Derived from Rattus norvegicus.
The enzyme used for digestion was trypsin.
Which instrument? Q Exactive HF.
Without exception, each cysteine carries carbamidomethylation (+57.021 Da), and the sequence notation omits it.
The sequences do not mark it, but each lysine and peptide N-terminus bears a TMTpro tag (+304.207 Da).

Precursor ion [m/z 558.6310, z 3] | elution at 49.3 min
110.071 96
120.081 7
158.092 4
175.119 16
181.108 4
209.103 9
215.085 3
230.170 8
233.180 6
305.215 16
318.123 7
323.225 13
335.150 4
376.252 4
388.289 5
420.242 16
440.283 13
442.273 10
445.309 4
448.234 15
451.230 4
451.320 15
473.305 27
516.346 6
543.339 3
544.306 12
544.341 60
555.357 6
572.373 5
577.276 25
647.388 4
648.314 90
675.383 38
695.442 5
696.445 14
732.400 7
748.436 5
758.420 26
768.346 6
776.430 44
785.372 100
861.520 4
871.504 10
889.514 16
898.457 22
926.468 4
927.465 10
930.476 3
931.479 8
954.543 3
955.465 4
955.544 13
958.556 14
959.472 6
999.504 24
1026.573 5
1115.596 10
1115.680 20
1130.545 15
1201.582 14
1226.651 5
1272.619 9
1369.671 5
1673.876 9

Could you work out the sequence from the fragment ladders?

Precursor m/z 558.6310, charge 3+, neutral mass 1672.871 Da.

y series (read from the C-terminus; start 19.018, water plus a proton):
y1 175.119: +156.101 = R
y2 335.150: +160.031 = C(+57.02)
y3 448.234: +113.084 = L/I
y4 577.276: +129.042 = E
y5 648.314: +71.038 = A
y6 785.372: +137.058 = H
y7 898.457: +113.085 = L/I
y8 999.504: +101.047 = T
y9 1130.545: +131.041 = M
y10 1201.582: +71.037 = A
y11 1272.619: +71.037 = A
Going from the last y ion to the whole peptide (MH+): 401.26 = P with the terminal +304.21

Take a proton (1.007) as the start and read the b series from the N-terminus:
b2 473.305: +472.298 = a gap that could be A + P, after taking off the terminal +304.21
b3 544.341: +71.036 = A
b4 675.383: +131.042 = M
b5 776.430: +101.047 = T
b6 889.514: +113.084 = L/I
b7 1026.573: +137.059 = H
b9 1226.651: +200.078 = a gap that could be A + E
Interval from the last b ion to the full peptide (MH+ less H2O): 429.22 = an open gap

The peptide comes out as PAAMTLHAELCR, calculated mass 1672.871 Da. The steps do not tell L from I, so the letters chosen there are not shown by the ladders.

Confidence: almost certain, 99%
Peak assignments:
785.372  y_6
110.071  H immonium
648.314  y_5
544.341  b_3
776.430  b_5
675.383  b_4
473.305  b_2
758.420  b_5-H2O
577.276  y_4
999.504  y_8
898.457  y_7
889.514  b_6
175.119  y_1
305.215  tag ion
1130.545  y_9
448.234  y_3
1201.582  y_10
871.504  b_6-H2O
1673.876  parent
1272.619  y_11
209.103  int(HA)
318.123  y_2-NH3
768.346  y_6-NH3
516.346  a_3
1226.651  b_9
1026.573  b_7
748.436  a_5
861.520  a_6
158.092  y_1-NH3
451.230  int(LHAE)
445.309  a_2
181.108  int(HA-CO)
335.150  y_2
647.388  a_4